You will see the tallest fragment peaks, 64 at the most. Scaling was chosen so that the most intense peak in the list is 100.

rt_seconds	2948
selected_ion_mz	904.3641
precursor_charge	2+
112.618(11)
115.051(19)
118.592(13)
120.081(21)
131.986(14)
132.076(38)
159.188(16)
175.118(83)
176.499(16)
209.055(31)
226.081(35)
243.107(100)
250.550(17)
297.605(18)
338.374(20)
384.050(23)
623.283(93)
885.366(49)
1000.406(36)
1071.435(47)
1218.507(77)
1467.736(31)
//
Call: NQMDTFADFDTMTDR (confident, 99%)
PTMs: none
Molecular formula: C74H110N20O29S2
Precursor mass error: -2.9 ppm
Matched intensity: 67%
Bonds covered: 7 of 14
Taxon: Homo sapiens
Assignments: 175.118 is y1+, 623.283 is y5+, 885.366 is y7+, 1000.406 is y8+, 1071.435 is y9+, 1218.507 is y10+, 243.107 is b2+, 226.081 is b2-NH3+, 120.081 is imm. F

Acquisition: This one is from Homo sapiens. The peptides come from proteins digested with trypsin. Which fragmentation method? HCD.